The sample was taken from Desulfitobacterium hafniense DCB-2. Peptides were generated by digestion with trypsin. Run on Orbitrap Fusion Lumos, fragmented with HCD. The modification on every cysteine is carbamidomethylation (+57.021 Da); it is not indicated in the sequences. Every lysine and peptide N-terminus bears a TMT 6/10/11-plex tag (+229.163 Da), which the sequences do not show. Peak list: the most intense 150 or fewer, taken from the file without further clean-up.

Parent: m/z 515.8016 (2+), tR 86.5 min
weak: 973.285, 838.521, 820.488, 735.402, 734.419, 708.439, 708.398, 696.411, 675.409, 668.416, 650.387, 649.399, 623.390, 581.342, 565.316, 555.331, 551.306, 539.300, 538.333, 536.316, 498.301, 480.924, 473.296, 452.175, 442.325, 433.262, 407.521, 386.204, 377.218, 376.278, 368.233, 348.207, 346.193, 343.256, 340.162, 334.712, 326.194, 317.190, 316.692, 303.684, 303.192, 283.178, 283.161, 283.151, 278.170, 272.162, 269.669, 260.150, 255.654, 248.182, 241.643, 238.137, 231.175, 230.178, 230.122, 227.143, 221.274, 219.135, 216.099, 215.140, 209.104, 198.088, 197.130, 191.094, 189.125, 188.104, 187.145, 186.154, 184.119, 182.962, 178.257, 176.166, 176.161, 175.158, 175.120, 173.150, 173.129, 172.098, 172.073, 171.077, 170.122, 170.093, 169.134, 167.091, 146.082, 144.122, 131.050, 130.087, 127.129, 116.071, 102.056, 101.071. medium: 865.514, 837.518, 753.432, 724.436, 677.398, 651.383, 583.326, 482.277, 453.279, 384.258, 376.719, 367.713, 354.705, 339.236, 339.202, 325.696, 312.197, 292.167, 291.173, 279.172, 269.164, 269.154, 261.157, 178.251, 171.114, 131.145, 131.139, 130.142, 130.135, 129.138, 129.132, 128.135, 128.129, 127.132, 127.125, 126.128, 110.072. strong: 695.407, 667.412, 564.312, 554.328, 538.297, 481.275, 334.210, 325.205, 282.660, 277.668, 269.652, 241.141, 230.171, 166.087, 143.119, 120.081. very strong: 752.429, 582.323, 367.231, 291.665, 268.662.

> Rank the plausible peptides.
* HNTIGLF: near certain, 98%

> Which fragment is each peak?
110.07 (imm. H), 120.08 (imm. F), 126.13 (tag reporter), 127.13 (tag reporter), 127.13 (tag reporter), 127.13 (tag reporter), 128.13 (tag reporter), 128.14 (tag reporter), 129.13 (tag reporter), 129.14 (tag reporter), 130.14 (tag reporter), 130.14 (tag reporter), 131.14 (tag reporter), 131.15 (tag reporter), 143.12 (IG-CO internal), 144.12 (IG-CO internal isotope), 166.09 (y(1)), 167.09 (y(1) isotope), 171.11 (IG internal), 187.15 (TI-CO internal), 188.10 (NT-CO internal), 197.13 (TI-H2O internal), 198.09 (NT-H2O internal), 215.14 (TI internal), 216.10 (NT internal), 230.17 (whole tag), 231.18 (whole tag isotope), 272.16 (TIG internal), 279.17 (y(2)), 339.20 (b(4)-H2O++), 339.24 (a(1)), 348.21 (b(4)++), 367.23 (b(1)), 367.71 (b(5)-H2O++), 368.23 (b(1) isotope), 376.72 (b(5)++), 377.22 (b(5)++ isotope), 386.20 (NTIG internal), 433.26 (b(6)++), 453.28 (a(2)), 481.28 (b(2)), 482.28 (b(2) isotope), 554.33 (a(3)), 555.33 (a(3) isotope), 564.31 (b(3)-H2O), 565.32 (b(3)-H2O isotope), 582.32 (b(3)), 583.33 (b(3) isotope), 667.41 (a(4)), 668.42 (a(4) isotope), 677.40 (b(4)-H2O), 695.41 (b(4)), 696.41 (b(4) isotope), 724.44 (a(5)), 734.42 (b(5)-H2O), 735.40 (b(5)-NH3), 752.43 (b(5)), 753.43 (b(5) isotope), 837.52 (a(6)), 838.52 (a(6) isotope), 865.51 (b(6))

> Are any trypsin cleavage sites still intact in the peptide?
None were missed.